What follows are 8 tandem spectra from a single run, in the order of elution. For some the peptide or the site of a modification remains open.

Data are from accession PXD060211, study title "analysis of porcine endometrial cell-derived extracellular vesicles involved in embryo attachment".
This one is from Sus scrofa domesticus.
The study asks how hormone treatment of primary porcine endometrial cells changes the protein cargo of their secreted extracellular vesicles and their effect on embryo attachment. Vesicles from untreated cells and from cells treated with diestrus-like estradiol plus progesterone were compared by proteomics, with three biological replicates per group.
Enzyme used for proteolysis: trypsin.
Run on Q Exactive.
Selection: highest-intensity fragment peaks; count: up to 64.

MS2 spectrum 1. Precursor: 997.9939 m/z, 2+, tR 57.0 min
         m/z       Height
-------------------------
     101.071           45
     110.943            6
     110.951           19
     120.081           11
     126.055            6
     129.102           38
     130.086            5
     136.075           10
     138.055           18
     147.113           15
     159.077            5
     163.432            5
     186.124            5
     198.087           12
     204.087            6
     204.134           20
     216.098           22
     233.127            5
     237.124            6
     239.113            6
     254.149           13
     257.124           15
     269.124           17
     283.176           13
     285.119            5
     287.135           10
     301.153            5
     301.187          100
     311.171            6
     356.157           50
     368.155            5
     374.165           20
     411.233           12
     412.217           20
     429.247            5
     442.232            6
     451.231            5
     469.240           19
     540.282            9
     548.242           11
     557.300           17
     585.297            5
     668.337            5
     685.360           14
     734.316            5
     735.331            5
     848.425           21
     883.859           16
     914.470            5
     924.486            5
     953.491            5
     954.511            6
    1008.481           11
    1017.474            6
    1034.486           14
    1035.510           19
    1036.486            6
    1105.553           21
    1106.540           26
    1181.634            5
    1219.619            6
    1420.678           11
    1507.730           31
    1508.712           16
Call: ASQSVSSELAWYQQQPGK at M+1 (0.90)
Chemical formula: C87H132N24O30
Explained intensity: 63%
Assigned peaks: 101.071 [immonium Q]; 129.102 [y1-H2O+]; 130.086 [y1-NH3+]; 136.075 [immonium Y]; 147.113 [y1+]; 159.077 [b2+]; 186.124 [y2-H2O+]; 198.087 [int(SQ-H2O)]; 204.134 [y2+]; 216.098 [int(SQ)]; 257.124 [int(QQ)]; 269.124 [b3-H2O+]; 283.176 [y3-H2O+]; 287.135 [b3+]; 301.187 [y3+]; 356.157 [b4-H2O+]; 374.165 [b4+]; 411.233 [y4-H2O+]; 412.217 [y4-NH3+]; 429.247 [y4+]; 540.282 [y5-NH3+]; 548.242 [int(YQQQ)]; 557.300 [y5+]; 668.337 [y6-NH3+]; 685.360 [y6+]; 848.425 [y7+]; 1017.474 [y8-NH3+]; 1034.486 [y8+]; 1105.553 [y9+]

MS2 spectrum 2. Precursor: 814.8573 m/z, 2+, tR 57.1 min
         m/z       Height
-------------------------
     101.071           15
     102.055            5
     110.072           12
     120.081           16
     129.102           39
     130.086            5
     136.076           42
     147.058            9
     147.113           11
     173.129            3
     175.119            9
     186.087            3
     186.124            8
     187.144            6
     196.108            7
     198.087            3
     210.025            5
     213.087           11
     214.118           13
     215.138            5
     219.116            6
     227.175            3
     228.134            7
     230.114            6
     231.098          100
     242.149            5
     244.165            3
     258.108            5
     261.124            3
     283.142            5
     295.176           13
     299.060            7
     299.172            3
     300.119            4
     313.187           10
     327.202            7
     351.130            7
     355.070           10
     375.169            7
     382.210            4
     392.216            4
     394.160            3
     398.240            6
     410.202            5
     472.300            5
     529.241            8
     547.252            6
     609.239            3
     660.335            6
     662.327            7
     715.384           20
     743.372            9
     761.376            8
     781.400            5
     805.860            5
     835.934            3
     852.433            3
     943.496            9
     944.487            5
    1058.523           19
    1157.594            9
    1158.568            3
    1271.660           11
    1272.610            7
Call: M[+15.9949]VQTALTPDSC[+71.0371]YPD at M+1 (0.80)
Assigned peaks: 101.071 [immonium Q]; 136.076 [immonium Y]; 213.087 [y2-H2O+]; 219.116 [a2+]; 231.098 [y2+]; 300.119 [int(PDS)]; 375.169 [b3+]; 394.160 [y3+]; 529.241 [b5-H2O+]; 547.252 [b5+]; 660.335 [b6+]; 743.372 [b7-H2O+]; 761.376 [b7+]

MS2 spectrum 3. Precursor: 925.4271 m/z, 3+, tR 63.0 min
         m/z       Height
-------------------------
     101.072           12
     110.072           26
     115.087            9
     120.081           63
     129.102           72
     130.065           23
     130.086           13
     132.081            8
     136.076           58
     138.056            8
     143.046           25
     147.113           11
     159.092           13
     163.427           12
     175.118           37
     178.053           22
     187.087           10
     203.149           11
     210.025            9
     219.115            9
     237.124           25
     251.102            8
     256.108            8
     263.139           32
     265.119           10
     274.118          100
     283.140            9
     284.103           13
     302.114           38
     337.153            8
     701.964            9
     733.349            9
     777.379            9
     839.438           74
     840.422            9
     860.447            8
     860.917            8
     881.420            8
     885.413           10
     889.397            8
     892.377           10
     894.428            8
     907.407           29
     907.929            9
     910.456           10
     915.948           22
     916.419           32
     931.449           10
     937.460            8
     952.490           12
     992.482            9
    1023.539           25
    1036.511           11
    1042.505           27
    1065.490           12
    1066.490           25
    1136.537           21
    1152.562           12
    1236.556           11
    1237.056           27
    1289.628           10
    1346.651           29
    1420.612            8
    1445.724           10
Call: DWSDGETYTC[+71.0371]VVGHEALPHTVTER at M+1 (0.75)
Assigned peaks: 110.072 [immonium H]; 136.076 [immonium Y]; 159.092 [immonium W]; 175.118 [y1+]; 274.118 [a2+]; 284.103 [b2-H2O+]; 302.114 [b2+]; 839.438 [y7+]; 910.456 [y16++]; 1023.539 [y9+]; 1042.505 [y18++]; 1236.556 [y22++]; 1237.056 [y22++ M+1]; 1289.628 [y11+]; 1346.651 [y12+]; 1445.724 [y13+]

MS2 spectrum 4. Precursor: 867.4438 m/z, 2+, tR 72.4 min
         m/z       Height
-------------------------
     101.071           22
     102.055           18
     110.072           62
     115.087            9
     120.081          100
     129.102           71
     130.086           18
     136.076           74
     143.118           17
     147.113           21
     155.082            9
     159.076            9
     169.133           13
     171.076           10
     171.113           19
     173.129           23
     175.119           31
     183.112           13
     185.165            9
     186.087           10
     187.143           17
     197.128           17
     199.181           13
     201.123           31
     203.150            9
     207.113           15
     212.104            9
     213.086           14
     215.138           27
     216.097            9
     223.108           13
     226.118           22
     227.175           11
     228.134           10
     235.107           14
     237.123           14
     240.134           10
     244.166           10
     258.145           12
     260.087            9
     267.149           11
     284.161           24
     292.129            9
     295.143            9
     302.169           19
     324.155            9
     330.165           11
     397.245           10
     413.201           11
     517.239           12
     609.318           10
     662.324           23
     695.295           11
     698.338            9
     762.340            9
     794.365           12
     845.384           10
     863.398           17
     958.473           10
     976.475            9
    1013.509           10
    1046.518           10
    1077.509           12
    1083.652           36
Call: LGISGDITLTSASHTM(ox)I at M+1 (0.80)
Assigned peaks: 110.072 [immonium H]; 143.118 [a2+]; 171.113 [b2+]; 215.138 [y2-CH4SO+]; 517.239 [y4+]; 762.340 [y7+]; 845.384 [y8-H2O+]; 863.398 [y8+]; 958.473 [y9-H2O+]; 976.475 [y9+]; 1077.509 [y10+]

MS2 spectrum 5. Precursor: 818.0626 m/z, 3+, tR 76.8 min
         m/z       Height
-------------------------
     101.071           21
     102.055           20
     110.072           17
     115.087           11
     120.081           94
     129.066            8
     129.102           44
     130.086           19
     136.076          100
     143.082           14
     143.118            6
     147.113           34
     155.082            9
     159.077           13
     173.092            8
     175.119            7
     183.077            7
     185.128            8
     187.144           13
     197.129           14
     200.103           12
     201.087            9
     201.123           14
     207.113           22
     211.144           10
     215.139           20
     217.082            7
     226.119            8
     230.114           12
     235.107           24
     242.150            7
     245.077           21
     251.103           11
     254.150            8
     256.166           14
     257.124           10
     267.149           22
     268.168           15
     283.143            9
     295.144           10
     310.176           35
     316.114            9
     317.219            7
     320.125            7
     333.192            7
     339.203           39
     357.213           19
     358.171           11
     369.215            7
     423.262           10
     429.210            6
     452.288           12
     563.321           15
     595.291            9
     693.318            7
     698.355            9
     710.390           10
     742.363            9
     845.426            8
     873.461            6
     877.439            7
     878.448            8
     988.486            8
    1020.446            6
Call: AALTITGAQANDEADYFC[+71.0371]TLYK at M+2 (0.85)
Assigned peaks: 101.071 [immonium Q]; 102.055 [immonium E]; 115.087 [a2+]; 120.081 [immonium F]; 129.066 [int(GA)]; 129.102 [y1-H2O+]; 130.086 [y1-NH3+]; 136.076 [immonium Y]; 143.082 [b2+]; 147.113 [y1+]; 159.077 [int(TG)]; 173.092 [int(EA-CO)]; 183.077 [int(EA-H2O)]; 185.128 [int(AL)]; 187.144 [int(LT-CO)]; 197.129 [int(LT-H2O)]; 200.103 [int(AQ)]; 201.087 [int(EA)]; 215.139 [int(LT)]; 217.082 [int(DE-CO)]; 230.114 [int(TGA)]; 245.077 [int(DE)]; 256.166 [b3+]; 257.124 [int(GAQ)]; 310.176 [y2+]; 316.114 [int(DEA)]; 339.203 [b4-H2O+]; 357.213 [b4+]; 358.171 [int(TGAQ)]; 423.262 [y3+]; 452.288 [b5-H2O+]; 698.355 [y5+]; 845.426 [y6+]

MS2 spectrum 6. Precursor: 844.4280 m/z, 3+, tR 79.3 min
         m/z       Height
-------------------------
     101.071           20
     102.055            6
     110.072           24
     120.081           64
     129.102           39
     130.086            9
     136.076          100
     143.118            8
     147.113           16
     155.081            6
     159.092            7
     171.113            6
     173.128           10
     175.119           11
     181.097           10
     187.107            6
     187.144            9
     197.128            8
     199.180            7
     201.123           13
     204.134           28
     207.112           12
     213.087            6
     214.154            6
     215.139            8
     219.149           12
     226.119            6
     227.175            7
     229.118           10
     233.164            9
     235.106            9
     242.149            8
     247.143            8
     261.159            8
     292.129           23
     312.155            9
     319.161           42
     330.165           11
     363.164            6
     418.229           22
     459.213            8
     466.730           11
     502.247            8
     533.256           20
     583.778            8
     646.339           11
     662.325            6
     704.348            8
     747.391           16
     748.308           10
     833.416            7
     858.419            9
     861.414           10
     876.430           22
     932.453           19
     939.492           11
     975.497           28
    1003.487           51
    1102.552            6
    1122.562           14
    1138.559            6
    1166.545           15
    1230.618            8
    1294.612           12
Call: SLDREM(ox)IAAYQLFVETIDVN(deam)GK at M+2 (0.90)
Chemical formula: C111H177N27O38S
Explained intensity: 87%
Assigned peaks: 101.071 [immonium Q]; 102.055 [immonium E]; 120.081 [immonium F]; 129.102 [y1-H2O+]; 130.086 [y1-NH3+]; 136.076 [immonium Y]; 147.113 [y1+]; 173.128 [a2+]; 187.107 [y2-NH3+]; 187.144 [int(TI-CO)]; 197.128 [int(TI-H2O)]; 201.123 [b2+]; 204.134 [y2+]; 207.112 [int(AY-CO)]; 214.154 [int(QL-CO)]; 215.139 [int(TI)]; 219.149 [int(FV-CO)]; 229.118 [int(LD)]; 233.164 [int(LF-CO)]; 235.106 [int(AY)]; 242.149 [int(QL)]; 247.143 [int(FV)]; 261.159 [int(LF)]; 292.129 [int(YQ)]; 312.155 [int(VET-H2O)]; 319.161 [y3+]; 330.165 [int(VET)]; 363.164 [int(AYQ)]; 418.229 [y4+]; 466.730 [b8++]; 502.247 [b9++]; 533.256 [y5+]; 583.778 [b10++]; 646.339 [y6+]; 704.348 [b12++]; 747.391 [y7+]; 833.416 [a7+]; 858.419 [y8-H2O+]; 861.414 [b7+]; 876.430 [y8+]; 932.453 [b8+]; 939.492 [b9-CH4SO+]; 975.497 [y9+]; 1003.487 [b9+]; 1102.552 [b10-CH4SO+]; 1122.562 [y10+]; 1138.559 [a10+]; 1166.545 [b10+]; 1230.618 [b11-CH4SO+]; 1294.612 [b11+]

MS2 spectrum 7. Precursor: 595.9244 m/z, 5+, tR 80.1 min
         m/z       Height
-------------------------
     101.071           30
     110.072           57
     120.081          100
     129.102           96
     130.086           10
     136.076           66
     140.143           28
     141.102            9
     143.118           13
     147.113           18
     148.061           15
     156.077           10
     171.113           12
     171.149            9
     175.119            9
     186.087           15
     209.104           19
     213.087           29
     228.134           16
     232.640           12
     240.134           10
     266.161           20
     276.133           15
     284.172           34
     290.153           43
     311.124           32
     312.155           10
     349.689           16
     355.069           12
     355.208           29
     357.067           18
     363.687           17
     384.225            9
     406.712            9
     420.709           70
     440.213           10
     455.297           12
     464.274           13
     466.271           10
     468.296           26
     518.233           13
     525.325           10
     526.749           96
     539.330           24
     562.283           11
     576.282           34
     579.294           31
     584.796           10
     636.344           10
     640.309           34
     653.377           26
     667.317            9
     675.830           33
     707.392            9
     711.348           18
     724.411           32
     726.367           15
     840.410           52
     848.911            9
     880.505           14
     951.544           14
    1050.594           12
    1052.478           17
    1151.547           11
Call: RLGHDFNPDVQAAFQKVVAGVANALAHK at M+2 (0.99)
Chemical formula: C133H209N41O37
Explained intensity: 81%
Assigned peaks: 101.071 [immonium Q]; 110.072 [immonium H]; 120.081 [immonium F]; 129.102 [y1-H2O+]; 130.086 [y1-NH3+]; 143.118 [int(LG-CO)]; 147.113 [y1+]; 171.113 [int(LG)]; 186.087 [int(AN)]; 209.104 [int(AH)]; 213.087 [int(PD)]; 228.134 [int(VQ)]; 232.640 [b4++]; 266.161 [y2-H2O+]; 276.133 [int(FQ)]; 284.172 [y2+]; 290.153 [b5++]; 312.155 [int(PDV)]; 355.208 [y3+]; 363.687 [b6++]; 420.709 [b7++]; 440.213 [int(PDVQ)]; 455.297 [int(QKVV)]; 464.274 [b4+]; 468.296 [y4+]; 518.233 [b9-NH3++]; 526.749 [b9++]; 539.330 [y5+]; 576.282 [b10++]; 579.294 [b5+]; 636.344 [y6-NH3+]; 640.309 [b11++]; 653.377 [y6+]; 667.317 [b12-NH3++]; 675.830 [b12++]; 707.392 [y7-NH3+]; 711.348 [b13++]; 724.411 [y7+]; 726.367 [b6+]; 840.410 [b7+]; 848.911 [b15++]; 880.505 [y9+]; 951.544 [y10+]; 1050.594 [y11+]; 1052.478 [b9+]; 1151.547 [b10+]

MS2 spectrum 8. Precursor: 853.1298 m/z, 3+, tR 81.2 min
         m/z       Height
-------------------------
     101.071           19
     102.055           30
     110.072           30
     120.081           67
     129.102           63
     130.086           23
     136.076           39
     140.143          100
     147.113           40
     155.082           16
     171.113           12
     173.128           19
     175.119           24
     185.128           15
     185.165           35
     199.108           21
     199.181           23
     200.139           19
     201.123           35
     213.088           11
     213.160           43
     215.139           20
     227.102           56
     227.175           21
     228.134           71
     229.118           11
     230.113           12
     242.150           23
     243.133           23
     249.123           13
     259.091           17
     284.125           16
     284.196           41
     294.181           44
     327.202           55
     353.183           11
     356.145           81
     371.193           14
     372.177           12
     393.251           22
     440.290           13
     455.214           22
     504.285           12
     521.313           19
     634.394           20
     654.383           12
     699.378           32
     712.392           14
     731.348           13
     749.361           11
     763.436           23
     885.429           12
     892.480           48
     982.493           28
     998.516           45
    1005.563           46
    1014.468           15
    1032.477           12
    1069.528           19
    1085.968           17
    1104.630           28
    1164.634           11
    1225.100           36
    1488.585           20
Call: VIALQEGSAEPEEVVLEELQVFK at M+1 (0.90)
Chemical formula: C115H186N26O39
Explained intensity: 46%
Assigned peaks: 101.071 [immonium Q]; 102.055 [immonium E]; 120.081 [immonium F]; 129.102 [y1-H2O+]; 130.086 [y1-NH3+]; 147.113 [y1+]; 185.165 [a2+]; 213.160 [b2+]; 284.196 [b3+]; 294.181 [y2+]; 353.183 [int(LQE-H2O)]; 356.145 [int(EPE)]; 371.193 [int(LQE)]; 372.177 [int(LEE)]; 393.251 [y3+]; 455.214 [int(PEEV)]; 504.285 [y4-NH3+]; 521.313 [y4+]; 634.394 [y5+]; 654.383 [b6+]; 763.436 [y6+]; 892.480 [y7+]; 998.516 [b10+]; 1005.563 [y8+]; 1104.630 [y9+]